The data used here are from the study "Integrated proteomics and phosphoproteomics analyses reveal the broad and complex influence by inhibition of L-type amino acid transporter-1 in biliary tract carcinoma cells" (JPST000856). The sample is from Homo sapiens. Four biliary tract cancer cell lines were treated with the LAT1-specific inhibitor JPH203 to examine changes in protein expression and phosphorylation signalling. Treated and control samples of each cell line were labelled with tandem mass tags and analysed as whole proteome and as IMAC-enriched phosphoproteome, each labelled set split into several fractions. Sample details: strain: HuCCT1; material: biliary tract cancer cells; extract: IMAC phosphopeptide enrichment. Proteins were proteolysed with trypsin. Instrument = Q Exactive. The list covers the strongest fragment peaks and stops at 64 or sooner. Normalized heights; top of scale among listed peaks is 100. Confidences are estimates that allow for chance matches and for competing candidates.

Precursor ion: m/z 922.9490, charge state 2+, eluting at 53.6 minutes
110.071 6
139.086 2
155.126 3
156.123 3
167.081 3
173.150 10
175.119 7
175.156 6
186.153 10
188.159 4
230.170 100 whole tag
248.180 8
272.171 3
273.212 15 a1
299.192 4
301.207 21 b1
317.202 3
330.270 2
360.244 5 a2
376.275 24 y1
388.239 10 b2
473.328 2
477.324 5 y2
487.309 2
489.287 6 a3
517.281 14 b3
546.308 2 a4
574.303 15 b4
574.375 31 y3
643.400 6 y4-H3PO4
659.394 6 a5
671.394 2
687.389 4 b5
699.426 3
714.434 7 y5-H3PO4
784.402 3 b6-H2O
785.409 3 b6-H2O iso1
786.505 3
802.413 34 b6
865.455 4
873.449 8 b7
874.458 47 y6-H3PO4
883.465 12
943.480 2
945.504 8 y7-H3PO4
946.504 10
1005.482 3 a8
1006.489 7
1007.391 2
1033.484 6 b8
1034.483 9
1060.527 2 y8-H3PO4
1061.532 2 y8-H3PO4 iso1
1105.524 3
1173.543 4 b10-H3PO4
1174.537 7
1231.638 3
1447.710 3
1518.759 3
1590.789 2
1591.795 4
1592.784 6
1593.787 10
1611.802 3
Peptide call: (+229.16)-ASEGLDAC(+57.02)AS(+79.97)PTK(+229.16)
Chance of being right: 0.99
Runners-up: -
Modified residues: a TMT 6/10/11-plex tag on the N-terminus, carbamidomethylation on C8, phosphorylation on S10 and a TMT 6/10/11-plex tag on K13
Elemental formula: C68[13C]8H128N17[15N]2O29PS
Theoretical neutral mass: 1843.8793 Da
Intensity explained: 69%
Measured neutral mass: 1843.883 Da
Order not shown by the fragments: A9-S10